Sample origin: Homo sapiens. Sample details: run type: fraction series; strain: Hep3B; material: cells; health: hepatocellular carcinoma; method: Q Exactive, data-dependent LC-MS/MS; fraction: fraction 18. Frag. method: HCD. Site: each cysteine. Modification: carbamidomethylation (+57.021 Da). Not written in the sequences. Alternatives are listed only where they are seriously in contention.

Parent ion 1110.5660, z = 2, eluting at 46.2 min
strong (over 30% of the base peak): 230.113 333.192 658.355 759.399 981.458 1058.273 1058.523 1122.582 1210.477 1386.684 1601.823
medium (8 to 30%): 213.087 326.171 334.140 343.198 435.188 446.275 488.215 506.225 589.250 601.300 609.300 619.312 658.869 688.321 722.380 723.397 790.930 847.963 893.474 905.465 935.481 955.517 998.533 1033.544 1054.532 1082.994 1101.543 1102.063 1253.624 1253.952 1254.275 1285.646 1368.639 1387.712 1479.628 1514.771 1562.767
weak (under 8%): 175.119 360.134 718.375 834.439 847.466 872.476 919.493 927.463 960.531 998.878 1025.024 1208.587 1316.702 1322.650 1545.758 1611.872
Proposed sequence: ATFDAISKTYSYLTPDLWK
Certainty: 0.99
Competing matches: nothing close
Molecular formula: C105H154N22O31
Monoisotopic mass: 2219.1150 Da
Precursor error: +1.1 ppm
Matched intensity: 49%
Taxon: Homo sapiens
Fragment assignments:
mz,ion
333.192,y2
446.275,y3
658.355,y5
759.399,y6
872.476,y7
1122.582,y9
1285.646,y10
1386.684,y11
1514.771,y12
1601.823,y13
893.474,y15++
435.188,b4
506.225,b5
619.312,b6
834.439,b8
935.481,b9
1562.767,b14
488.215,b5-H2O
601.300,b6-H2O
688.321,b7-H2O
1545.758,b14-NH3
1102.063,prec-NH3++
213.087,PD internal
326.171,PDL internal
334.140,FDA internal